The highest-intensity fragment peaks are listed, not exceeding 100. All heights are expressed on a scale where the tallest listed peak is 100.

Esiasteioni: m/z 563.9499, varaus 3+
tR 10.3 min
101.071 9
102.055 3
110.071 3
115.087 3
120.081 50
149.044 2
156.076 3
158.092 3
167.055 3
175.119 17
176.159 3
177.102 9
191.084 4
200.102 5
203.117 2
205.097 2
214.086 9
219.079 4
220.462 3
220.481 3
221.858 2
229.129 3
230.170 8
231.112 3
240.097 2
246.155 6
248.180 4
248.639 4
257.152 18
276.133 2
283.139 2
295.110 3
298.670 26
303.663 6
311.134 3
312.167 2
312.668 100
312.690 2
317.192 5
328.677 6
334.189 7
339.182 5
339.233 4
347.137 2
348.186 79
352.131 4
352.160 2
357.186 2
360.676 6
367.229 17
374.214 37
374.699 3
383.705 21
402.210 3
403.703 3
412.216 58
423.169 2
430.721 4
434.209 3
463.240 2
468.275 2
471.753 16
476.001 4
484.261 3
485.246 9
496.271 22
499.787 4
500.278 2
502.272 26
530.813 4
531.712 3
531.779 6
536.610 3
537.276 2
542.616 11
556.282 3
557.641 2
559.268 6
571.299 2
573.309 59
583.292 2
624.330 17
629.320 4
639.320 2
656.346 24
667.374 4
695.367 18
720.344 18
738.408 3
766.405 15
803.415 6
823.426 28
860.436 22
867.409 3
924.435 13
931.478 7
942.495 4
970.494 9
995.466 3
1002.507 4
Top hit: [+229.1629]-HEQAAGFM[+15.9949]AQGAAR 0.99
Modified residues: a TMT 6/10/11-plex tag on the N-terminus and oxidation on M8
Theoretical neutral mass: 1688.8256 Da
Bond coverage: 13 of 13
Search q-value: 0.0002
Source protein: Acetolactate synthase (ilvB, A0ABX6NKT4)
Location: 57-70
Protein's organism: Oceanidesulfovibrio marinus
Precursor neutral mass: 1688.828 Da
Order not fixed by the main ion series: none
Annotation: 175.119 [y1], 246.155 [y2], 317.192 [y3], 374.214 [y4], 502.272 [y5], 573.309 [y6], 720.344 [y7], 360.676 [y7 2+], 867.409 [y8], 434.209 [y8 2+], 924.435 [y9], 995.466 [y10], 367.229 [b1], 496.271 [b2], 248.639 [b2 2+], 624.330 [b3], 312.668 [b3 2+], 695.367 [b4], 348.186 [b4 2+], 766.405 [b5], 383.705 [b5 2+], 823.426 [b6], 412.216 [b6 2+], 970.494 [b7], 559.268 [b8 2+], 158.092 [y1-NH3], 229.129 [y2-NH3], 357.186 [y4-NH3], 485.246 [y5-NH3], 556.282 [y6-NH3], 656.346 [y7-CH4SO], 328.677 [y7-CH4SO 2+], 352.160 [y7-NH3 2+], 803.415 [y8-CH4SO], 402.210 [y8-CH4SO 2+], 860.436 [y9-CH4SO], 931.478 [y10-CH4SO], 1002.507 [y11-CH4SO], 303.663 [b3-H2O 2+], 339.182 [b4-H2O 2+], 374.699 [b5-H2O 2+], 403.703 [b6-NH3 2+], 339.233 [a1], 468.275 [a2], 667.374 [a4], 738.408 [a5], 942.495 [a7], 542.616 [p-CH4SO 3+], 177.102 [internal-GF-CO], 191.084 [internal-M[+15.9949]A-CO], 200.102 [internal-QA], 205.097 [internal-GF], 219.079 [internal-M[+15.9949]A], 276.133 [internal-AGF], 295.110 [internal-FM[+15.9949]], 347.137 [internal-M[+15.9949]AQ], 352.131 [internal-GFM[+15.9949]], 423.169 [internal-AGFM[+15.9949]], 101.071 [imm(Q)], 102.055 [imm(E)], 110.071 [imm(H)], 120.081 [imm(F)], 230.170 [tag ion]

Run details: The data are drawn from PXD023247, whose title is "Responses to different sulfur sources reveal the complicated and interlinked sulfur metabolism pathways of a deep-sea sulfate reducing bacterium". The material is from Oceanidesulfovibrio marinus. Experimental condition: run type: fraction series; strain: CS1; material: cells. Cleavage enzyme: trypsin. Fragmentation by HCD; spectra measured on Q Exactive Plus.